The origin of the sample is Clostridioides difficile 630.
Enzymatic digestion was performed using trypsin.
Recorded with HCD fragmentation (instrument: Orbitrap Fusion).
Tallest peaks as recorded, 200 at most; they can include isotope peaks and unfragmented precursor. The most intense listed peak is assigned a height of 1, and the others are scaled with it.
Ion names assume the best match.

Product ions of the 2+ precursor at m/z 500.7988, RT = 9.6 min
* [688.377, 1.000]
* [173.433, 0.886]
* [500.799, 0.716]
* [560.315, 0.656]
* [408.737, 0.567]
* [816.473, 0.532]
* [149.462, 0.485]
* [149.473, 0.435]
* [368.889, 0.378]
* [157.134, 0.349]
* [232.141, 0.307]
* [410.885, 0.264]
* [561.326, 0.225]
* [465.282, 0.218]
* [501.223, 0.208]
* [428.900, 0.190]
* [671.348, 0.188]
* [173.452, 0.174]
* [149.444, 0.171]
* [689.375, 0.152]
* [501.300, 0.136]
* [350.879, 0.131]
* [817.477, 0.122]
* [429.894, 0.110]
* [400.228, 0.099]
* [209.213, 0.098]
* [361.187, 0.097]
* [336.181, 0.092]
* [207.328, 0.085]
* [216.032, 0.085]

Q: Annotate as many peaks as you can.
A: 232.141 [y2], 361.187 [y3], 560.315 [y5], 688.377 [y6], 816.473 [y7], 408.737 [y7(2+)], 465.282 [y8(2+)], 671.348 [y6-NH3], 336.181 [y6-NH3(2+)], 400.228 [y7-NH3(2+)], 157.134 [a2], 500.799 [p(2+)], 501.300 [p(2+) 13C], 689.375 [y6 13C], 817.477 [y7 13C]

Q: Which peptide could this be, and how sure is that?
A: ALKQAKEGR
Probability correct: 99%

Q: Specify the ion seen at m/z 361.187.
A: The ion at m/z 361.187 is y3, corresponding to the last 3 residues (EGR), charge 1+.

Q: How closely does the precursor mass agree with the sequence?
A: The theoretical value, m/z 500.7985, yields a relative error of +0.5 ppm.

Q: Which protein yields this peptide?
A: Polyribonucleotide nucleotidyltransferase (pnp, Q18BI4), residues 524 to 532.